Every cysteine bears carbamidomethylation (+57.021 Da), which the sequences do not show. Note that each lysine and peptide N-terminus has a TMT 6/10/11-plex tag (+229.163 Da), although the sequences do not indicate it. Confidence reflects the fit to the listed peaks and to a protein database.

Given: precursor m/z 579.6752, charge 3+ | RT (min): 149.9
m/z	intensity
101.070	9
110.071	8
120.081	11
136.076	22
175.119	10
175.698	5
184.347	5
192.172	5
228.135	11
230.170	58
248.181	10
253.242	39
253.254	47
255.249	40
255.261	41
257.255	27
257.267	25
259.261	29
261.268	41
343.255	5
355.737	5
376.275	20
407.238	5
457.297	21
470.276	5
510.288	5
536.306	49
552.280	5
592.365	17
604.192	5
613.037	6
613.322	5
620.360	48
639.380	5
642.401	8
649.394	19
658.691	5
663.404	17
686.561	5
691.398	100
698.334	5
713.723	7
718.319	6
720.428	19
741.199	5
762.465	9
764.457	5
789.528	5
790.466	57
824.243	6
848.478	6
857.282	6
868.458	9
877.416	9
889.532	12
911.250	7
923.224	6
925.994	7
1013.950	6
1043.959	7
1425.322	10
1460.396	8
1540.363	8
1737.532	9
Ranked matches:
1. GIGYAVVQALCK (99%)
PTMs: only the fixed ones
Elemental formula: C73[13C]8H135N17[15N]2O20S
Theoretical neutral mass: 1736.0061 Da
Cleavages seen: 9 of 11
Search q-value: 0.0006
Assigned peaks:
691.398 → b5
230.170 → tag ion
790.466 → b6
536.306 → y2
620.360 → b4
136.076 → imm Y
457.297 → b3
376.275 → y1
649.394 → y3
720.428 → y4
663.404 → a5
592.365 → a4
889.532 → b7
762.465 → a6
101.070 → imm Q
848.478 → y5

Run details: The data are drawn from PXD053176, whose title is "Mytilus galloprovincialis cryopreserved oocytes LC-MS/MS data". Sample origin: Mytilus galloprovincialis. The sample: material: oocytes; multiplexed conditions: seawater control, DMSO 1.5 M, ethylene glycol 1.5 M, each cryoprotectant with flash freezing or monitored slow freezing; fraction: 8. Peptides were produced with trypsin as the protease. Which instrument? LTQ Orbitrap Elite.